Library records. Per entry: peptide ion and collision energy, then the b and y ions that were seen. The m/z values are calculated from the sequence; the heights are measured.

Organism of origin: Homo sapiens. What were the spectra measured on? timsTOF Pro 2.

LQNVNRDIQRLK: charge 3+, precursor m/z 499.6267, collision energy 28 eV
242.15 / 27 <b(2)>
260.20 / 30 <y(2)>
416.30 / 25 <y(3)>
455.26 / 32 <b(4)>
464.79 / 34 <y(7)^2>
477.26 / 38 <b(8)^2>
521.81 / 44 <y(8)^2>
541.29 / 25 <b(9)^2>
544.36 / 21 <y(4)>
571.34 / 33 <y(9)^2>
628.37 / 100 <y(10)^2>
657.44 / 26 <y(5)>
675.88 / 32 <b(11)^2>
692.39 / 57 <y(11)^2>
772.47 / 14 <y(6)>
840.43 / 10 <b(7)>

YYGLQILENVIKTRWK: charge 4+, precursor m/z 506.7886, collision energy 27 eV
384.16 / 100 <b(3)>
497.24 / 38 <b(4)>
587.34 / 55 <y(9)^2>
590.34 / 44 <y(4)>
625.30 / 50 <b(5)>
643.88 / 79 <y(10)^2>
700.42 / 85 <y(11)^2>
718.44 / 45 <y(5)>
831.52 / 41 <y(6)>
930.59 / 78 <y(7)>
1044.63 / 48 <y(8)>
1173.67 / 39 <y(9)>

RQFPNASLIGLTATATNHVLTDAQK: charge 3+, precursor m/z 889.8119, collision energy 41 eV
275.17 / 63 <y(2)>
461.24 / 15 <y(4)>
649.86 / 58 <b(12)^2>
675.37 / 43 <y(6)>
821.95 / 100 <b(16)^2>
947.50 / 28 <b(18)^2>
997.03 / 73 <b(19)^2>
1027.57 / 14 <b(9)>
1053.58 / 31 <b(20)^2>
1084.59 / 32 <b(10)>
1161.61 / 45 <b(22)^2>
1197.62 / 24 <y(11)>
1369.71 / 25 <y(13)>
1470.75 / 17 <y(14)>

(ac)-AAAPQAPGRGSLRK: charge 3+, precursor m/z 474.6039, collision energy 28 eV
303.21 / 13 <y(2)>
435.77 / 22 <y(8)^2>
471.29 / 51 <y(9)^2>
535.31 / 20 <y(10)^2>
583.84 / 100 <y(11)^2>
619.36 / 18 <y(12)^2>
654.88 / 15 <y(13)^2>
941.56 / 6 <y(9)>